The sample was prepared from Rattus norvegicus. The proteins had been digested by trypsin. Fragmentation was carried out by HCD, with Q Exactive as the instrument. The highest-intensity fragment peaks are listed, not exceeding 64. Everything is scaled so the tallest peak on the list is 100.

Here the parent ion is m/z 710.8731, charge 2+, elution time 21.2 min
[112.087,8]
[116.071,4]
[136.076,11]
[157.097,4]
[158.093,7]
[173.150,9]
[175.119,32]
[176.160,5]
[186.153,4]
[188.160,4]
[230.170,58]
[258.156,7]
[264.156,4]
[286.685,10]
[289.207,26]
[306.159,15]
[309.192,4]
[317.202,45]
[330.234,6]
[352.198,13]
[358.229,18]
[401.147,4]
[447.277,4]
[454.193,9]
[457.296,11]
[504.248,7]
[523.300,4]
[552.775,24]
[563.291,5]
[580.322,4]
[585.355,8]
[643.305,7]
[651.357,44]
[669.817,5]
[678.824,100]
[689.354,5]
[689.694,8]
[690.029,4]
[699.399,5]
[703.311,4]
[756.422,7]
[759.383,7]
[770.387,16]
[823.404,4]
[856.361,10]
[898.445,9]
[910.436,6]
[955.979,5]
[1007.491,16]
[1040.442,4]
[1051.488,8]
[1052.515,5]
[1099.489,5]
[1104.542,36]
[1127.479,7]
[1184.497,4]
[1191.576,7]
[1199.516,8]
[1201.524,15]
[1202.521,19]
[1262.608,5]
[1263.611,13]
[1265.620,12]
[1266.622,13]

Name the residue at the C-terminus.
Arginine (R)

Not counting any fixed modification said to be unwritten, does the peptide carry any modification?
Yes. Reportable: a TMT 6/10/11-plex tag on the N-terminus.

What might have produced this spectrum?
#1 [TMT6plex]-SPPSGDAGPGPPR (very strong)

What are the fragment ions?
[(175.119, "y1"), (523.300, "y5"), (580.322, "y6"), (651.357, "y7"), (823.404, "y9"), (910.436, "y10"), (1007.491, "y11"), (504.248, "y11 2+"), (1104.542, "y12"), (552.775, "y12 2+"), (317.202, "b1"), (770.387, "b6"), (898.445, "b8"), (1052.515, "b10"), (158.093, "y1-NH3"), (352.198, "y3-NH3"), (563.291, "y6-NH3"), (289.207, "a1"), (454.193, "int. PPSGD"), (112.087, "imm. R-NH3"), (230.170, "cleaved tag")]

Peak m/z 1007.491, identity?
m/z 1007.491 = y11; the last 11 residues (PSGDAGPGPPR), charge 1+.

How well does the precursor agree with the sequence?
Error +0.5 ppm vs. calculated m/z 710.8727.

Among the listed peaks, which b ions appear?
b1, b6, b8 and b10.

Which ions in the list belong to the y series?
y1, y5, y6, y7, y9, y10, y11 and y12.